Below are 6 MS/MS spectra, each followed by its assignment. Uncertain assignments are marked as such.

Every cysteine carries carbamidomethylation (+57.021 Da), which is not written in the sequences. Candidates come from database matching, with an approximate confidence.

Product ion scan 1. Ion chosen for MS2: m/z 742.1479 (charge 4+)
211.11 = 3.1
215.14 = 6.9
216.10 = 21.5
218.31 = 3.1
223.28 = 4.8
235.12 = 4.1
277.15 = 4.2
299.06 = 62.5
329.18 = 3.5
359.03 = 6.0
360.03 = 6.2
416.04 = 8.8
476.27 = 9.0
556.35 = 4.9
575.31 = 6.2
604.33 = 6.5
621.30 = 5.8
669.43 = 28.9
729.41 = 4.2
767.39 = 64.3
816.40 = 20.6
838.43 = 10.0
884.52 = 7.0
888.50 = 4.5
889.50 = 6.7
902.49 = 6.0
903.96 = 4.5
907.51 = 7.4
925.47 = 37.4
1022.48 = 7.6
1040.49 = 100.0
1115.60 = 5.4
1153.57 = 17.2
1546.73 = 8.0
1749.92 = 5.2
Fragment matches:
476.27	y4
604.33	y5 +Q
767.39	y6 +Y
838.43	y7 +A
925.47	y8 +S
1040.49	y9 +D
1153.57	y10 +I
215.14	b2 +TI
329.18	b3 +N
556.35	b5 +KV
669.43	b6 +L
884.52	b8 +SQ
1022.48	y9-H2O
903.96	y16-H2O^2
216.10	internal SQ
Leading candidate: TINKVLSQKETELISQIDSAYQESLK, 0.90
Modifications: none
Molecular formula: C129H217N33O46
Intensity explained: 64%
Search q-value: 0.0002
Source protein: A-type ATP synthase subunit E (atpE, A0A060HIZ5)

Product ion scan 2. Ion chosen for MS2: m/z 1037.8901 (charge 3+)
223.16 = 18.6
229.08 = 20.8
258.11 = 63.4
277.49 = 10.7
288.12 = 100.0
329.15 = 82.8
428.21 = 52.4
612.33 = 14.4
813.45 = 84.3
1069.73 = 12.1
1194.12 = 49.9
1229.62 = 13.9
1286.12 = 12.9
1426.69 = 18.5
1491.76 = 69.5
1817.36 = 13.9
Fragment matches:
813.45	y7
1491.76	y13
1194.12	y21^2
329.15	b3 +AEQ
428.21	b4 +V
258.11	internal EQ
Leading candidate: AEQVILAPTEELNIVGLEEHLPELLEGR, 0.60; else anything else, 0.40

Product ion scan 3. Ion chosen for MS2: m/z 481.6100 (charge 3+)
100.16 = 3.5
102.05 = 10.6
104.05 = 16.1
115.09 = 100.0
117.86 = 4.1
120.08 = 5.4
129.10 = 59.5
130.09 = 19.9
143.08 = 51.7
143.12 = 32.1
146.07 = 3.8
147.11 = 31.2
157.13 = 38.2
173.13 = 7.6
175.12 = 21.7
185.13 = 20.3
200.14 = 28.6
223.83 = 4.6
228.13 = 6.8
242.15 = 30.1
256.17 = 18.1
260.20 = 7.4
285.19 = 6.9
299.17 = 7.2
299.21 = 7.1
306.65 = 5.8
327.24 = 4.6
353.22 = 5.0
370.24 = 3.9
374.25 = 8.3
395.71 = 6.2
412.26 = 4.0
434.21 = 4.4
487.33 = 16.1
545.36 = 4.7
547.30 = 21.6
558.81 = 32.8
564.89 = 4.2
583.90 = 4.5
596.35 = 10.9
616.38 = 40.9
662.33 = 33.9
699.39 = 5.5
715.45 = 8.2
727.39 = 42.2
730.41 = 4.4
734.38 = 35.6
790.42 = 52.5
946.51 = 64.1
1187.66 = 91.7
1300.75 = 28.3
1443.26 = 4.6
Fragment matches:
175.12	y1 +R
434.21	y3 +QM
547.30	y4 +L
662.33	y5 +D
790.42	y6 +K
395.71	y6^2
946.51	y8 +GV
558.81	y10^2 +GI
1187.66	y11 +A
1300.75	y12 +I
143.08	b2 +AA
256.17	b3 +I
115.09	a2
157.13	internal AI-CO
185.13	internal AI
228.13	internal GIG
242.15	internal LQ
285.19	internal GVK
299.17	internal AGIG
104.05	Imm-M
Leading candidate: AAIAGIGVKDLQMR, 0.99
Modifications: none
Molecular formula: C62H111N19O18S
Intensity explained: 60%
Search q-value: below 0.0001
Source protein: Iron-sulfur cluster carrier protein (NVIE_003770, A0A060HCV6)

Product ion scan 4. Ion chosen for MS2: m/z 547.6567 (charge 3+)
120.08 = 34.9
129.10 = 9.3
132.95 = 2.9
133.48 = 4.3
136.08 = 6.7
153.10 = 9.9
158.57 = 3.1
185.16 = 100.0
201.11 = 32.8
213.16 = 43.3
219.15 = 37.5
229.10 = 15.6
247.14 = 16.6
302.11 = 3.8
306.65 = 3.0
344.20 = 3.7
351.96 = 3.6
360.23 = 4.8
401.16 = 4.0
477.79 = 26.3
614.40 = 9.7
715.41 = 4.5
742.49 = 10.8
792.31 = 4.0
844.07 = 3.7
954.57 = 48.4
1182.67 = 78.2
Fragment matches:
614.40	y5
742.49	y6 +K
954.57	y8 +PD
477.79	y8^2
1182.67	y10 +PM
213.16	b2 +IV
360.23	b3 +F
129.10	y1-H2O
185.16	a2
201.11	internal PM-CO
219.15	internal VF-CO
229.10	internal PM
247.14	internal VF
344.20	internal FVP
120.08	Imm-F
Leading candidate: IVFVPMPDKPTRLK, 0.90
Modifications: none
Molecular formula: C77H129N19O18S
Intensity explained: 90%
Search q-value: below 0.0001
Source protein: AAA family ATPase, CDC48 subfamily protein (cdc48-6, A0A060HU21)

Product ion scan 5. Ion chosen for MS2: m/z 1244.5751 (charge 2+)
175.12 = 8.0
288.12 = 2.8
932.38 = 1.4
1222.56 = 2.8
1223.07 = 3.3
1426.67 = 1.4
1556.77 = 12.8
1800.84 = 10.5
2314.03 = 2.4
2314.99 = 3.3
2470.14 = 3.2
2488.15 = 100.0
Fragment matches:
175.12	y1 +R
1556.77	y11
1800.84	y13 +ED
932.38	b9
2314.03	b19
1426.67	y10-NH3
2488.15	prec
Leading candidate: TLSAAEDEDIWMELQYFRDR, 0.60; else anything else, 0.40

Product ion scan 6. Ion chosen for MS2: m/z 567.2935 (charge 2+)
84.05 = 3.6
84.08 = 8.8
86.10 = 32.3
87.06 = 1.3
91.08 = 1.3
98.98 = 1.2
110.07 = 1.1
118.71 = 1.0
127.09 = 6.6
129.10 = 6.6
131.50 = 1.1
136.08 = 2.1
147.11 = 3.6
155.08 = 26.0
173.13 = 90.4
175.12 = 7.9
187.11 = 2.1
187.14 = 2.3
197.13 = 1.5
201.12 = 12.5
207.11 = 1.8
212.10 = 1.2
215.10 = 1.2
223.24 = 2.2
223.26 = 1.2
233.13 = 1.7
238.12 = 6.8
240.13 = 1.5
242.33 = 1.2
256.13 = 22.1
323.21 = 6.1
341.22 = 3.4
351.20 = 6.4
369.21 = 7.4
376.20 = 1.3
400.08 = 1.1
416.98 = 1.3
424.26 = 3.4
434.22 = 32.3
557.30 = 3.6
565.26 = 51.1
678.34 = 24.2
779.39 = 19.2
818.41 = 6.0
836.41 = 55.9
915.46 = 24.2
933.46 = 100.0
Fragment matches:
175.12	y1 +R
434.22	y4 +GMA
565.26	y5 +M
678.34	y6 +L
779.39	y7 +T
836.41	y8 +G
933.46	y9 +P
201.12	b2 +SL
818.41	y8-H2O
915.46	y9-H2O
173.13	a2
127.09	internal PG-CO
155.08	internal PG
238.12	internal PGT-H2O
256.13	internal PGT
369.21	internal LPGT
86.10	Imm-L/I
Leading candidate: SLPGTLMGMAR, 0.99
Modifications: none
Molecular formula: C47H84N14O14S2
Intensity explained: 87%
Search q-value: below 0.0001
Source protein: Dihydroxy-acid dehydratase (ilvD, A0A060HN71)

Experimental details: In terms of species, the sample is from Nitrososphaera viennensis EN76. Cleaved with trypsin. Acquired on Q Exactive Plus. Fragment m/z values are singly charged equivalents where a charge could be assigned, and as recorded otherwise.